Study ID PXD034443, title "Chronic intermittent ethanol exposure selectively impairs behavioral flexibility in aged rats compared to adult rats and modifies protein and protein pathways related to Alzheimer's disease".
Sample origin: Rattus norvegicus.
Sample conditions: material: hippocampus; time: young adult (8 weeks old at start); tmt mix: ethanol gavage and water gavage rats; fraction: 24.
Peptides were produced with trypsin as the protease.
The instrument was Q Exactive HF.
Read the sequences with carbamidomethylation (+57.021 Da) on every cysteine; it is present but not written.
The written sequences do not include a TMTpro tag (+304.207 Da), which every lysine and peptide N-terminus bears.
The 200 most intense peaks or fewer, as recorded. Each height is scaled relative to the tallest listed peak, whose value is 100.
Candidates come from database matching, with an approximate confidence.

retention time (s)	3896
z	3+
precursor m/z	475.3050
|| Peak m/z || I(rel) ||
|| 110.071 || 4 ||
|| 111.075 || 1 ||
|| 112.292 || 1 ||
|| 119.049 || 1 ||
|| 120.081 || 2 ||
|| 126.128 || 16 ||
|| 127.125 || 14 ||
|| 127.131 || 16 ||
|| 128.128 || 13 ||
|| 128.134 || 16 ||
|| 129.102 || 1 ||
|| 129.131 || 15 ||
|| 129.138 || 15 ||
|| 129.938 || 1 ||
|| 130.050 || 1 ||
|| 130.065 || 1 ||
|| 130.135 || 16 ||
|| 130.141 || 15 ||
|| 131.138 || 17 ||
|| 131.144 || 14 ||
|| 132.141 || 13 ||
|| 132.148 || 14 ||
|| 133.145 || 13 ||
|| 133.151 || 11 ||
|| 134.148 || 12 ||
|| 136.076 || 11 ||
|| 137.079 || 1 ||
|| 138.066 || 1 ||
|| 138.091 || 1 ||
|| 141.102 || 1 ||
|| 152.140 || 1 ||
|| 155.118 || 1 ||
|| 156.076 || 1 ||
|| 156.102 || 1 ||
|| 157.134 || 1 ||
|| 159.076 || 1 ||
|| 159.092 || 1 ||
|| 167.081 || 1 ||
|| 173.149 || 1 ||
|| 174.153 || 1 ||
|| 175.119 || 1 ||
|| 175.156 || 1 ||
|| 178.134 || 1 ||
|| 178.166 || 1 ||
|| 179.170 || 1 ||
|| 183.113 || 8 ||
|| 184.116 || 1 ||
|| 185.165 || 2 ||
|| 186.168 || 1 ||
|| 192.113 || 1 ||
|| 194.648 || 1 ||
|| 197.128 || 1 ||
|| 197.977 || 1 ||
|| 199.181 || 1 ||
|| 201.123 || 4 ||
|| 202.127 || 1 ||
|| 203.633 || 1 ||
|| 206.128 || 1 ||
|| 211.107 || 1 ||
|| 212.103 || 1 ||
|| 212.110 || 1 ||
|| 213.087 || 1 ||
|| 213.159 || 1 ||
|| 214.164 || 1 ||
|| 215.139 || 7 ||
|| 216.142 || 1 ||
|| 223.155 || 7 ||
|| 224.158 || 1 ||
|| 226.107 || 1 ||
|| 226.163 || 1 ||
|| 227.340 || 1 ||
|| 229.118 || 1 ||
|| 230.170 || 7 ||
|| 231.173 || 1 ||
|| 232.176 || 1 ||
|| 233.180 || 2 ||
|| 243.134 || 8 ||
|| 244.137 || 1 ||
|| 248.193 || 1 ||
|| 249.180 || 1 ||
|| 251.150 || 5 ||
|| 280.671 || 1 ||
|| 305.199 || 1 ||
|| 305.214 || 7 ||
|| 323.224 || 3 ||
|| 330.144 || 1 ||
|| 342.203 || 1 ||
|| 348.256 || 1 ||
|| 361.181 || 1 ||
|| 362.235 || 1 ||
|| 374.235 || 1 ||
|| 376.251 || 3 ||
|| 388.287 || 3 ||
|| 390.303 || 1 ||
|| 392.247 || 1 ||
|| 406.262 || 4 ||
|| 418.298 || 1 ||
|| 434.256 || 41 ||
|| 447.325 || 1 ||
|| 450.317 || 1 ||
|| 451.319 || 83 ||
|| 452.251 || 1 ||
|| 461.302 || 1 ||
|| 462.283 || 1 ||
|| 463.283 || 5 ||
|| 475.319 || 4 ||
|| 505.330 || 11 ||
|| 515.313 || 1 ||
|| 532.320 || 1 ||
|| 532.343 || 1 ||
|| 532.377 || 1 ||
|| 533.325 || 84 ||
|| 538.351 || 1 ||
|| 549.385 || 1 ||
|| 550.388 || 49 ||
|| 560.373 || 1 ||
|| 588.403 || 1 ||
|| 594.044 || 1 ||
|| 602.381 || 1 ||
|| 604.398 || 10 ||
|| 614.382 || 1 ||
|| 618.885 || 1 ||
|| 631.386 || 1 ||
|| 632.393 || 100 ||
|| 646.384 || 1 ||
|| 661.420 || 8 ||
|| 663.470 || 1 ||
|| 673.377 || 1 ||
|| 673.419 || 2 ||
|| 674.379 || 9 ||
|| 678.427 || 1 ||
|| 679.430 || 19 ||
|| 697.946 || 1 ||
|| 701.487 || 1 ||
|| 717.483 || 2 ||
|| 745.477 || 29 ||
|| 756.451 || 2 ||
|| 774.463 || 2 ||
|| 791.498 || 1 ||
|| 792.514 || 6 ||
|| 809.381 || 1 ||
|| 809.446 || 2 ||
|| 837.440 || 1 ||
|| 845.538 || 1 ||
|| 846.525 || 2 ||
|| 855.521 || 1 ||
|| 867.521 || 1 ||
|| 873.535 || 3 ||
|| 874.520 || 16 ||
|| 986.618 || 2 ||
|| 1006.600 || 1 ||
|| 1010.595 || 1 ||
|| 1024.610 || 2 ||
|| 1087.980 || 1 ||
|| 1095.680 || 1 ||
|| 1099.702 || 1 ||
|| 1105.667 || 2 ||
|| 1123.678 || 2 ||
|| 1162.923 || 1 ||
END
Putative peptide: EVVLEVK, 98%
Mods: only the fixed ones
Monoisotopic mass: 1422.8943 Da
Precursor error: -0.8 ppm
Backbone bonds with an ion: 6 of 6
From protein: Alpha-1-syntrophin (Snta1, A0A8J8Y1B9)
Protein positions: 155-161
Organism: Rattus norvegicus
Residues the ladder does not order: none
Fragment ions: [(126.128, "tag reporter"), (127.125, "tag reporter"), (127.131, "tag reporter"), (128.128, "tag reporter"), (128.134, "tag reporter"), (129.131, "tag reporter"), (129.138, "tag reporter"), (130.135, "tag reporter"), (130.141, "tag reporter"), (131.138, "tag reporter"), (131.144, "tag reporter"), (132.141, "tag reporter"), (132.148, "tag reporter"), (133.145, "tag reporter"), (133.151, "tag reporter"), (134.148, "tag reporter"), (185.165, "internal VL-CO"), (186.168, "internal VL-CO M+1"), (201.123, "internal EV-CO"), (202.127, "internal EV-CO M+1"), (211.107, "internal EV-H2O"), (212.110, "internal EV-H2O M+1"), (213.159, "internal VL"), (214.164, "internal VL M+1"), (215.139, "internal LE-CO"), (216.142, "internal LE-CO M+1"), (226.163, "y1++"), (229.118, "internal EV"), (243.134, "internal LE"), (244.137, "internal LE M+1"), (305.214, "cleaved tag"), (342.203, "internal VLE"), (406.262, "a1"), (434.256, "b1"), (451.319, "y1"), (505.330, "a2"), (515.313, "b2-H2O"), (532.377, "y2-H2O"), (533.325, "b2"), (550.388, "y2"), (604.398, "a3"), (614.382, "b3-H2O"), (632.393, "b3"), (661.420, "y3-H2O"), (679.430, "y3"), (717.483, "a4"), (745.477, "b4"), (792.514, "y4"), (846.525, "a5"), (874.520, "b5")]